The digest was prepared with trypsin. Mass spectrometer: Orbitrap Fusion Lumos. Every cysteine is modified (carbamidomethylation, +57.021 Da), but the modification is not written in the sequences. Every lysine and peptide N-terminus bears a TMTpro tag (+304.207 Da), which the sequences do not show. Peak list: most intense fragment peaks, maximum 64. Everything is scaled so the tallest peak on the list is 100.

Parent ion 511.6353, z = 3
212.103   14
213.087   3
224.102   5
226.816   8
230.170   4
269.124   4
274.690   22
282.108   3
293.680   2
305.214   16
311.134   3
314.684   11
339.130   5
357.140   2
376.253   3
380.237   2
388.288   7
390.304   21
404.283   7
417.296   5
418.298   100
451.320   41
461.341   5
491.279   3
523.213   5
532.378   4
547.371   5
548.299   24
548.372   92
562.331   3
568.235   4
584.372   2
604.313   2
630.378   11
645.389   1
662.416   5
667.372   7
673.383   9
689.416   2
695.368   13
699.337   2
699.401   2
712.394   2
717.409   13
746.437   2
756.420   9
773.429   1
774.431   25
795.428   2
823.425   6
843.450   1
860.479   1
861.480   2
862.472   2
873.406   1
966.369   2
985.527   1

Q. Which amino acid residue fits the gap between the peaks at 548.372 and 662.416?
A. The match is asparagine (N): gap 114.044, residue mass 114.043.

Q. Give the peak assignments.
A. 451.320 = y1 +K | 548.372 = y2 +P | 274.690 = y2++ | 662.416 = y3 +N | 380.237 = y4++ +P | 418.298 = b1 +I | 630.378 = b3 +PN(+0.98) | 717.409 = b4 +S | 774.431 = b5 +G | 985.527 = b7 +PN | 645.389 = y3-NH3 | 699.401 = b4-H2O | 756.420 = b5-H2O | 390.304 = a1 | 689.416 = a4 | 746.437 = a5 | 212.103 = int PN | 213.087 = int PN(+0.98) | 269.124 = int GPN | 357.140 = int PN(+0.98)SG | 568.235 = int PN(+0.98)SGPN | 305.214 = tag ion

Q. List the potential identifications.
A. IPN(+0.98)SGPNPK
Certainty: 0.95

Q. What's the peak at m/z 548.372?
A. The annotation at m/z 548.372 is y2, which stands for the last 2 residues (PK), charge 1+.

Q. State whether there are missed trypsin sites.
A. No missed cleavages.

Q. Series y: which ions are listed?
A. y1, y2, y3 and y4.

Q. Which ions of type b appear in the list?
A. b1, b3, b4, b5 and b7.